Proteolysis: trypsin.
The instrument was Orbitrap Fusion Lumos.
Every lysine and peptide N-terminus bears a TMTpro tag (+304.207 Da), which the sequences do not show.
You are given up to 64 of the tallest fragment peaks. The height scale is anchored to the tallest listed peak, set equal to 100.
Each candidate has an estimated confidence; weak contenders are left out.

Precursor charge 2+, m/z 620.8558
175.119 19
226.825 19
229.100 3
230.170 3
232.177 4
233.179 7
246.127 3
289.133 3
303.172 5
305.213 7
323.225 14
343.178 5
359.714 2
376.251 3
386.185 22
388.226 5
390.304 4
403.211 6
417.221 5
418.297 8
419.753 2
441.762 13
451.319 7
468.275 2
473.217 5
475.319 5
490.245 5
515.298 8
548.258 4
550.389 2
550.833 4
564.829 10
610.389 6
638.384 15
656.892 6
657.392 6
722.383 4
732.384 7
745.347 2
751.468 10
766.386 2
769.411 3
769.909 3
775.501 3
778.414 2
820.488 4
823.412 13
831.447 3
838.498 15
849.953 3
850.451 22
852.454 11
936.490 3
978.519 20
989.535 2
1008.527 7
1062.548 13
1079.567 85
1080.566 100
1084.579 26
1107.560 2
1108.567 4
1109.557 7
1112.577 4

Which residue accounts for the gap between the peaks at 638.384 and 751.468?
A difference of 113.084 is observed; it matches leucine or isoleucine (L/I), residue mass 113.084.

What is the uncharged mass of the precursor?
(m/z − 1.00728) × 2 = 1239.697 Da.

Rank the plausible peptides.
LGYLSPMR, probability 99%

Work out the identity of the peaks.
175.119 y1, 403.211 y3, 490.245 y4, 766.386 y6, 823.412 y7, 418.297 b1, 475.319 b2, 638.384 b3, 751.468 b4, 838.498 b5, 289.133 y2-NH3, 386.185 y3-NH3, 473.217 y4-NH3, 820.488 b5-H2O, 390.304 a1, 610.389 a3, 305.213 cleaved tag

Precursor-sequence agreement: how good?
Expected m/z 620.8558; deviation 0.0 ppm.

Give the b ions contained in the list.
b1, b2, b3, b4 and b5.